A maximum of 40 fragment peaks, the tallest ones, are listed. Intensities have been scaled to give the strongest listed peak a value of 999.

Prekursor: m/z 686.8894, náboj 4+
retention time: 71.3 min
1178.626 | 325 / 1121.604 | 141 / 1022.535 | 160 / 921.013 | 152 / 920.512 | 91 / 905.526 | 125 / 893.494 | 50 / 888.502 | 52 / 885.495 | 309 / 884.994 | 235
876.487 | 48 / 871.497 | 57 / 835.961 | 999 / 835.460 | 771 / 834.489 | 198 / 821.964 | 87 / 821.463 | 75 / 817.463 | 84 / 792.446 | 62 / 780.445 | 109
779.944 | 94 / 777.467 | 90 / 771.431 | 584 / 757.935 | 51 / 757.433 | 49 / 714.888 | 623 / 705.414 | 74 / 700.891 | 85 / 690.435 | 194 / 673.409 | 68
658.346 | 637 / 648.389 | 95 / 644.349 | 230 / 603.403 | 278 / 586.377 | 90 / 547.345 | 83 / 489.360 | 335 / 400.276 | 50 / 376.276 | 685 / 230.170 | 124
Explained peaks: 376.28 -> y1 +K[TMT6plex]; 489.36 -> y2 +L; 603.40 -> y3 +N; 690.44 -> y4 +S; 777.47 -> y5 +S; 834.49 -> y6 +G; 905.53 -> y7 +A; 400.28 -> b2 +[TMT6plex]-VA; 547.35 -> b3 +F; 648.39 -> b4 +T; 705.41 -> b5 +G; 792.45 -> b6 +S; 893.49 -> b7 +T; 1022.54 -> b8 +E; 1121.60 -> b9 +V; 1178.63 -> b10 +G; 658.35 -> b11^2 +H; 714.89 -> b12^2 +L; 771.43 -> b13^2 +I; 835.46 -> b14^2 +Q; 884.99 -> b15^2 +V; 920.51 -> b16^2 +A; 586.38 -> y3-NH3; 673.41 -> y4-NH3; 817.46 -> y6-NH3; 888.50 -> y7-NH3; 876.49 -> b15-NH3^2; 230.17 -> tag ion; 835.96 -> b14^2 isotope; 885.50 -> b15^2 isotope; 921.01 -> b16^2 isotope
ID: [TMT6plex]-VAFTGSTEVGHLIQVAAGSSNLK[TMT6plex]
ID confidence: 0.99
Formula: C116[13C]8H204N30[15N]2O37 | Mass error: +0.4 ppm

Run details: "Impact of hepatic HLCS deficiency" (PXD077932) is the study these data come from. Taxon: Mus musculus. Experimental condition: run type: fraction series; material: liver; genotype: Hlcs floxed; time: 24 h fasted; tmt mix: eGFP-injected control and iCre-injected Hlcs liver knockout; fraction: 23. The peptides come from proteins digested with trypsin. Instrument = Orbitrap Fusion Lumos; fragmentation = HCD.